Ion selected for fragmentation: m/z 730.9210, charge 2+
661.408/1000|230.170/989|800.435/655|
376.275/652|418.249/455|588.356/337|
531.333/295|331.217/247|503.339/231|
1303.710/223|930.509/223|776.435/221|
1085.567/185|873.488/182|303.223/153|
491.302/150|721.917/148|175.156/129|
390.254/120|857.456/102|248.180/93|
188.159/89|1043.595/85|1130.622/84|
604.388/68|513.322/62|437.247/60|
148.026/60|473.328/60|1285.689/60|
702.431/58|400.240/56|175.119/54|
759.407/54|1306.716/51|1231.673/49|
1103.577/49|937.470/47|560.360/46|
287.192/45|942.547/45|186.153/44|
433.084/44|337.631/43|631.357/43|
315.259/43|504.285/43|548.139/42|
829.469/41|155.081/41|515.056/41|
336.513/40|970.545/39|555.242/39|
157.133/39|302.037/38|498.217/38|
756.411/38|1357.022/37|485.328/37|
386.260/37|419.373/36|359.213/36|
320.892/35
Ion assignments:
ion	m/z
y1	376.28
y2	491.30
y3	604.39
y4	661.41
y5	776.44
b5	800.44
b6	857.46
b7	970.55
b8	1085.57
y5-NH3	759.41
a7	942.55
p-H2O^2	721.92
intact tag	230.17
Peptide candidates: {"[Acetyl]-DK[TMT6plex]AVDGLDK[TMT6plex]": "95%"}
Error: -0.9 ppm
Share of listed intensity explained: 48%
Protein: Phosphatase and actin regulator (Phactr2, B1AVP0)
Protein positions: 2-10
Neutral mass: 1459.827 Da
Order not fixed by the main ion series: D1-V4

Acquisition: Sample organism: Mus musculus. The sample: strain: C57BL/6J; genotype: wild type. Proteins were subjected to digestion with trypsin. The mass spectrometer was Orbitrap Fusion Lumos.